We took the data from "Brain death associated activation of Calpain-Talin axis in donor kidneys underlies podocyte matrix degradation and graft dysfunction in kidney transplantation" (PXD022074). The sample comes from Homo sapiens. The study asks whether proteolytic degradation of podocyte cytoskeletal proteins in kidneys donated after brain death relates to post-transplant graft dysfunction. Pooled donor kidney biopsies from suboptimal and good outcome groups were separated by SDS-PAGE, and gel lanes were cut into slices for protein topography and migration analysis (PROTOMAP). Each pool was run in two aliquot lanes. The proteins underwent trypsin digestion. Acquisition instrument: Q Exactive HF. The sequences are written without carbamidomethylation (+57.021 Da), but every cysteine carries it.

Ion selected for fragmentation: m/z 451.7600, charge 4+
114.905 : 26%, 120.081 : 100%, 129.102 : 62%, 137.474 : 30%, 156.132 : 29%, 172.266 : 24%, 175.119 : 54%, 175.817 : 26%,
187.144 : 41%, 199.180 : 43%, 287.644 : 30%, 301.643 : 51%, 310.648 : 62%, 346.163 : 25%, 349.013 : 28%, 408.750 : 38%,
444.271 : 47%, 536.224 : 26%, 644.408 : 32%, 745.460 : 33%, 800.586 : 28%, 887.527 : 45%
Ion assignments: y1+ at 175.119; b5-H2O++ at 301.643; b5++ at 310.648; b6++ at 346.163; y7++ at 408.750; y8++ at 444.271; y5+ at 644.408; y6+ at 745.460; y8+ at 887.527
Top hit: [Gln->pyro-Glu]-QRHNTALLAATDLLKR 0.90
Chemical formula: C78H134N26O23 | Calculated monoisotopic mass: 1803.0115 Da | Precursor error: -0.3 ppm | Intensity explained: 44% | Protein match: Ubiquinone biosynthesis monooxygenase COQ6, mitochondrial (COQ6, Q9Y2Z9) | Taxon: Homo sapiens | Precursor neutral mass: 1803.011 Da | Order not shown by the fragments: Q1-T5, D12-K15